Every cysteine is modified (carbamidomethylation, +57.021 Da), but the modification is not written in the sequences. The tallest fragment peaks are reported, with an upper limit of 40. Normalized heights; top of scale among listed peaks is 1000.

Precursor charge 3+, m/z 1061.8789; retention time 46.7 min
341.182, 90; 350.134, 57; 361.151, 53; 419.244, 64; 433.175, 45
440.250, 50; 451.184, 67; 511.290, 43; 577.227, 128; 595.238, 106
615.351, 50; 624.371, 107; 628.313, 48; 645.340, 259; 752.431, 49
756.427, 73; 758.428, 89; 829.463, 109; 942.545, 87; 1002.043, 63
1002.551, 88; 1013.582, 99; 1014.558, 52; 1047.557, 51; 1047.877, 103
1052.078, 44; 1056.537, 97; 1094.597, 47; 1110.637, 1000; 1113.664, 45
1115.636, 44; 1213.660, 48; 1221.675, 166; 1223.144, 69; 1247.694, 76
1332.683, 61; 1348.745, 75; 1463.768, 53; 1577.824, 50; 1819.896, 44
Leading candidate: [Carbamyl]-TSFDTFPDKVAIQLNDTHPALAIPELMR
Confidence: strong, 85%
Not ruled out: other [very weak, 15%]
Modified residues: carbamylation on the N-terminus | Calculated monoisotopic mass: 3182.6070 Da | Precursor mass error: +2.5 ppm | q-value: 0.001
Annotation: [(341.18, "int PDK"), (350.13, "int SFD"), (361.15, "b3-H2O"), (419.24, "y3"), (440.25, "int PDKV"), (451.18, "int SFDT"), (511.29, "int PDKVA"), (577.23, "b5-H2O"), (595.24, "b5"), (615.35, "y11-H2O 2+"), (624.37, "int PDKVAI"), (628.31, "y5-NH3"), (645.34, "y5"), (758.43, "y6"), (829.46, "y7"), (942.55, "y8"), (1002.04, "y18 2+"), (1002.55, "y18 2+ isotope"), (1013.58, "y9"), (1110.64, "y10"), (1115.64, "y20 2+"), (1221.68, "y22 2+"), (1247.69, "y11"), (1348.75, "y12"), (1463.77, "y13"), (1577.82, "y14")]

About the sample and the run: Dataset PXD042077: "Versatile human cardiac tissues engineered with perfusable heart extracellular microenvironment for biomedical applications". The material is from Sus scrofa domesticus. Recorded for this sample: material: decellularized heart extracellular matrix hydrogel. Digested with trypsin. Data were collected with HCD fragmentation on Q Exactive HF.